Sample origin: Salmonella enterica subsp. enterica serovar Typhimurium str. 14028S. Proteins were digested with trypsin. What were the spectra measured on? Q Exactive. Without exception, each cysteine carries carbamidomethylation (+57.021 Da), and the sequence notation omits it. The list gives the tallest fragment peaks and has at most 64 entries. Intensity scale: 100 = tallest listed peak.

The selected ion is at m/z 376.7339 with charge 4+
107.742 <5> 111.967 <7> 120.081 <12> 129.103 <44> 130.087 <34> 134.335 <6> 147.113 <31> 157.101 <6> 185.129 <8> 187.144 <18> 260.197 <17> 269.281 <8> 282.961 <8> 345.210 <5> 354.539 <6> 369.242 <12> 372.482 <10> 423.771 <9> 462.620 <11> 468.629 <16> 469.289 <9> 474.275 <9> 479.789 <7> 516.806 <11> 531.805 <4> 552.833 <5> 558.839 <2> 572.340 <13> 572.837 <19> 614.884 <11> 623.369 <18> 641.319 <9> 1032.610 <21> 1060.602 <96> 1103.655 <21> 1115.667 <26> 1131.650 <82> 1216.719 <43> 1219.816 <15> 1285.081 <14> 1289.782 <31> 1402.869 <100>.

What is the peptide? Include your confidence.
TLRPLRHGEALLK (0.99)

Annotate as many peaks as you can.
| m/z | ion |
|---|---|
| 1402.87 | y12 |
| 1060.60 | b9 |
| 129.10 | y1-18 |
| 130.09 | y1-17 |
| 1289.78 | y11 |
| 147.11 | y1 |
| 1115.67 | y10-18 |
| 1032.61 | a9 |
| 187.14 | y3^2+ |
| 260.20 | y2 |
| 369.24 | b6^2+ |
| 372.48 | parent-17^4+ |
| 185.13 | internal AL |

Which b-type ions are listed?
b6 and b9.

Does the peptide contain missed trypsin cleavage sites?
Cleavage did not occur after R6; the total is 1.